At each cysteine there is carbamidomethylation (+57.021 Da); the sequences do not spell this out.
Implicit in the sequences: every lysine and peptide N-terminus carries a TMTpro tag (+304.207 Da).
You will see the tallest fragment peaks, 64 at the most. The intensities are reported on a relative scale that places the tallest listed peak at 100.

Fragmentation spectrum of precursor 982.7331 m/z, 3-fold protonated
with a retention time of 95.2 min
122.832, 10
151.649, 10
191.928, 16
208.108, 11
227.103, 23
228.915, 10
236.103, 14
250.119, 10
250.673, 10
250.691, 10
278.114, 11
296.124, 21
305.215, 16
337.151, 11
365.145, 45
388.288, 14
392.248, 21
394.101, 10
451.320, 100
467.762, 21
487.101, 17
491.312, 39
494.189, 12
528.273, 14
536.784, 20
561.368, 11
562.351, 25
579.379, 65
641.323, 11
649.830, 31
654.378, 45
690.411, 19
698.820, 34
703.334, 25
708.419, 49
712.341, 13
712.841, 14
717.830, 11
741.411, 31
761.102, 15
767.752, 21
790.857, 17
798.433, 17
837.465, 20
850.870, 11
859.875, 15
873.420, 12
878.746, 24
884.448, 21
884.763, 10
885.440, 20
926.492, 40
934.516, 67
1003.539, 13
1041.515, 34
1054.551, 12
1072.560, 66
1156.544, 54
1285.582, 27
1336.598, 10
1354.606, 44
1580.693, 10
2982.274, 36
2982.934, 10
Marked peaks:
451.320 → y1
579.379 → y2
708.419 → y3
837.465 → y4
934.516 → y5
467.762 → y5++
392.248 → b1
491.312 → b2
654.378 → b3
741.411 → b4
798.433 → b5
926.492 → b6
1041.515 → b7
1156.544 → b8
1285.582 → b9
561.368 → y2-H2O
562.351 → y2-NH3
690.411 → y3-H2O
1003.539 → y6-H3PO4
698.820 → y9-H3PO4++
1354.606 → b10-H3PO4
1580.693 → b12-H3PO4
227.103 → PE internal
394.101 → ES(+79.97)P internal
305.215 → cleaved tag
ID: SVYSGQDDES(+79.97)PES(+79.97)S(+79.97)PEEQK
Conf.: 99%
PTMs: phosphorylation on S10, phosphorylation on S13 and phosphorylation on S14; Calculated monoisotopic mass: 2945.1791 Da; Error: -0.6 ppm; Explained intensity: 55%; Cleavages seen: 14 of 18; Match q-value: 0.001; Protein match: Ankyrin-2 (Ank2, Q8C8R3); Residues: 3217-3235; Protein's organism: Mus musculus; Stretches of unproven order: S10-S14

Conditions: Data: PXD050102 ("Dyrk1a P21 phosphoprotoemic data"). The sample under study is from Mus musculus. Conditions of this sample: material: whole brain; time: postnatal day 21; extract: phosphopeptide immunoaffinity enrichment. Enzymatic digestion was performed using trypsin. Spectra from Orbitrap Fusion, fragmentation method HCD.